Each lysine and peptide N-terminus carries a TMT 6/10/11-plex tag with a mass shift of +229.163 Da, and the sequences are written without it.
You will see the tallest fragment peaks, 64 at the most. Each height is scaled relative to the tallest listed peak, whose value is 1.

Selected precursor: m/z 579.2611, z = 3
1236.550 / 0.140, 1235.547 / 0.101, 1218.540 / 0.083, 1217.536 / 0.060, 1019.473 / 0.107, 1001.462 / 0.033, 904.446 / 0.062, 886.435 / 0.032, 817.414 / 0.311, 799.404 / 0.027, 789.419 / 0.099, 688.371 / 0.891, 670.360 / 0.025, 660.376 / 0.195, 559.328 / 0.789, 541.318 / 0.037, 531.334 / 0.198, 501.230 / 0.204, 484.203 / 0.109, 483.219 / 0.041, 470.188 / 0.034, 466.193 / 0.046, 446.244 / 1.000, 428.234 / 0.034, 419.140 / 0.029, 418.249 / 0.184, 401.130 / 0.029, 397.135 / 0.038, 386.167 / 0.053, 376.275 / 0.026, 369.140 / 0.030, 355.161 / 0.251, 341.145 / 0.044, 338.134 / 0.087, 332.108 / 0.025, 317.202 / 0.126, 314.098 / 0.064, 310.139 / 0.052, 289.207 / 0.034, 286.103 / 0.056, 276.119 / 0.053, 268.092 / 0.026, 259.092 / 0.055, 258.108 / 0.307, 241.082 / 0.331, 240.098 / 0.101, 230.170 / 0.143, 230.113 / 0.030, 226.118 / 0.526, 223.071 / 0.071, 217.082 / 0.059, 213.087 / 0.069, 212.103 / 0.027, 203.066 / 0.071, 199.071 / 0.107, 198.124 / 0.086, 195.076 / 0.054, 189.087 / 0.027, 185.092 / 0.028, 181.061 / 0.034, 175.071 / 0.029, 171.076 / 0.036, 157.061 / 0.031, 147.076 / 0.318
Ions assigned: b2 446.244 | b4 688.371 | b3 559.328 | internal PQ 226.118 | y1 147.076 | b5 817.414 | y2-H2O 258.108 | internal PQE 355.161 | y4 501.230 | a3 531.334 | a4 660.376 | a2 418.249 | cleaved tag 230.170 | b9 13C 1236.550 | b1 317.202 | y4-NH3 484.203 | b7 1019.473 | internal ES-H2O 199.071 | b9 1235.547 | a5 789.419 | internal PQ-CO 198.124 | b9-H2O 13C 1218.540 | internal SD 203.066 | internal DP 213.087 | internal ESD-H2O 314.098 | b6 904.446 | b9-H2O 1217.536 | internal ES 217.082 | y2-NH3 259.092 | y2 276.119 | y3-H2O 386.167 | internal DPQ 341.145 | y4-H2O 483.219 | b3-H2O 541.318 | b2-H2O 428.234 | a1 289.207 | internal DPQE 470.188 | b7-H2O 1001.462 | b6-H2O 886.435 | internal SDTD 419.140 | internal SD-CO 175.071 | internal DP-CO 185.092 | b5-H2O 799.404 | internal ES-CO 189.087 | b4-H2O 670.360 | internal ESD 332.108
Best hit: SELEESDTDPQEQ (prob. 99%)
Mods: only the fixed ones; Intensity explained: 87%; Bond coverage: 10 of 12; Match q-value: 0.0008; Protein: Basigin, isoform G (Bsg, Q7KTJ7); Protein's organism: Drosophila melanogaster; Neutral mass: 1734.761 Da

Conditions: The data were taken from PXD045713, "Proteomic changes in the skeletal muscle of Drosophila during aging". The sample material stems from Drosophila melanogaster. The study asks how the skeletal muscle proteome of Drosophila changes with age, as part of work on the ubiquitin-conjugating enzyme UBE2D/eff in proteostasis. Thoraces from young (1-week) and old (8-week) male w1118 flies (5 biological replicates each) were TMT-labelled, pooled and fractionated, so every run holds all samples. Recorded for this sample: run type: fraction series; strain: w1118; material: thorax (skeletal muscle), male; mixed conditions: age 1 week and 8 weeks; fraction: 8. Enzymatic digestion was performed using trypsin. These are HCD spectra acquired on Orbitrap Fusion.